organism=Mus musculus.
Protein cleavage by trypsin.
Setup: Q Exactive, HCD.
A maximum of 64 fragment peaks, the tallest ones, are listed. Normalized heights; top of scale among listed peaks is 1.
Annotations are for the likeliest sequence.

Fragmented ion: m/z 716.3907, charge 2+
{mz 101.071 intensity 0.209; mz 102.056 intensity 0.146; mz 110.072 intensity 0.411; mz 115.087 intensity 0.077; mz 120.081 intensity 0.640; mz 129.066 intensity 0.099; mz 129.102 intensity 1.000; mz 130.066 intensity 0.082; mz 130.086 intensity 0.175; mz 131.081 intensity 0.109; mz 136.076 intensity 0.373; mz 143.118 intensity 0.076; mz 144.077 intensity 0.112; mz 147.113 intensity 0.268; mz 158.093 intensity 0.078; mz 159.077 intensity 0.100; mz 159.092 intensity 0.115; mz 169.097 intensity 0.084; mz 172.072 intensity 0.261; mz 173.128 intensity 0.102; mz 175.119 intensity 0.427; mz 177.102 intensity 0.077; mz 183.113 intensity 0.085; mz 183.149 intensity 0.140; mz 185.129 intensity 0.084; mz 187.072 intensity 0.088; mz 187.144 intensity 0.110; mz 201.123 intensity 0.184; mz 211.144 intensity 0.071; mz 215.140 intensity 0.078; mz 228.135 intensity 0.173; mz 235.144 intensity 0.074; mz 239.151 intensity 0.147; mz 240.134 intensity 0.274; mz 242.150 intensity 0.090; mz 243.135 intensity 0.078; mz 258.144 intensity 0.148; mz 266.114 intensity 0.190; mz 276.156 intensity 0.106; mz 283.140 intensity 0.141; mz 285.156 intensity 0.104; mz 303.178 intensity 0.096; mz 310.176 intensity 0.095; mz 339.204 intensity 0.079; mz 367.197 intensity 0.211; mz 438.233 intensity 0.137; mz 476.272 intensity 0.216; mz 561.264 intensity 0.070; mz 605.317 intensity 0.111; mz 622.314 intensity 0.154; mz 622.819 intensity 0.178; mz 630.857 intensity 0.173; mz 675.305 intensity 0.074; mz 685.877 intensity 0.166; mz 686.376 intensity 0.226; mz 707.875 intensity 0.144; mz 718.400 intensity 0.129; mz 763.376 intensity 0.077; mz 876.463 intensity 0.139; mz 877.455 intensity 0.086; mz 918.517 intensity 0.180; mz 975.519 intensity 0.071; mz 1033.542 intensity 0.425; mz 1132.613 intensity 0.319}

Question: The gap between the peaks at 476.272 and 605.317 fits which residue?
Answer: Delta = 129.045; match: glutamate (E) (residue mass 129.043).

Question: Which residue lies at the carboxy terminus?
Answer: Lysine (K).

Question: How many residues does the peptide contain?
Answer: 12 amino acid residues.

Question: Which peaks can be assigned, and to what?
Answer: 147.113: y1 +K, 276.156: y2 +E, 476.272: y4 +SL, 605.317: y5 +E, 718.400: y6 +L, 918.517: y8 +SL, 1033.542: y9 +D, 1132.613: y10 +V, 630.857: y11++ +K, 172.072: b1 +[Carbamyl]-Q, 129.102: y1-H2O, 130.086: y1-NH3, 258.144: y2-H2O, 283.140: b2-NH3, 144.077: a1, 707.875: precursor-NH3++, 101.071: imm Q, 102.056: imm E

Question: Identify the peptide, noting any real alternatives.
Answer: [Carbamyl]-QKVDSLLESLEK
Chance of being right: 90%

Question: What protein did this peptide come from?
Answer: Heterogeneous nuclear ribonucleoproteins C1/C2 (Hnrnpc, Q9Z204), residues 206 to 217.

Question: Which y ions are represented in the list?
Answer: y1, y2, y4, y5, y6, y8, y9, y10 and y11.

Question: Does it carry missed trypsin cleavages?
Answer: After K2; 1 in total.